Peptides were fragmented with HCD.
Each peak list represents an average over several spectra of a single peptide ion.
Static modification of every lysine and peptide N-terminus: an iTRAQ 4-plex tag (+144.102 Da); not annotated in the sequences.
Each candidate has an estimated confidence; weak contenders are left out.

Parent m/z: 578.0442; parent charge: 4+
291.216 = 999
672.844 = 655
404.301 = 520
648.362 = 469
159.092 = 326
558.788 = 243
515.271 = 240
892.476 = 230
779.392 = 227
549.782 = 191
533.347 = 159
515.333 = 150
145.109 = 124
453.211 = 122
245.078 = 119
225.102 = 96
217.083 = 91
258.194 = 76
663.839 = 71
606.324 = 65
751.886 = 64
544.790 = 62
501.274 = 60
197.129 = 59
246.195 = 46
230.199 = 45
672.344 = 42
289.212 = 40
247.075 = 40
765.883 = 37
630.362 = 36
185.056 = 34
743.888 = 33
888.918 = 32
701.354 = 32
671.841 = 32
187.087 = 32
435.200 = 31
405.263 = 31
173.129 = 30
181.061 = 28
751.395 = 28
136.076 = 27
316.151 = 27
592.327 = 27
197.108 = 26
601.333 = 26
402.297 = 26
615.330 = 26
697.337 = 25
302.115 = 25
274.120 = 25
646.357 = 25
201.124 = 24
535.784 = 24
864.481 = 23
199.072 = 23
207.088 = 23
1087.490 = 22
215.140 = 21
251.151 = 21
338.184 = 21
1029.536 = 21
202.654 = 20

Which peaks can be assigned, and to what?
291.216: y1
404.301: y2
202.654: y2 2+
533.347: y3
258.194: b1
405.263: b2
779.392: b5
892.476: b6
1029.536: b7
515.271: b7 2+
558.788: b8 2+
615.330: b9 2+
672.844: b10 2+
765.883: b11 2+
888.918: b13 2+
515.333: y3-H2O
630.362: y4-H2O
549.782: b8-H2O 2+
606.324: b9-H2O 2+
663.839: b10-H2O 2+
230.199: a1
751.395: a5
864.481: a6
173.129: internal SI-CO
197.108: internal HS-CO
201.124: internal SI
207.088: internal HS-H2O
217.083: internal DE-CO
225.102: internal HS
245.078: internal DE
247.075: internal DM
251.151: internal LH
274.120: internal DW-CO
302.115: internal DW
316.151: internal SID
338.184: internal LHS
453.211: internal HSID
159.092: immonium W
145.109: cleaved tag

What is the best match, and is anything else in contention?
LFQDMLHSIDWMDEIK
Certainty: firm
Close rivals: none found

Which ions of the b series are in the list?
b1, b2, b5, b6, b7, b8, b9, b10, b11 and b13.

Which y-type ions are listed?
y1, y2 and y3.

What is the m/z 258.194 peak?
What appears at m/z 258.194 is b1, namely the first residue (L), charge 1+.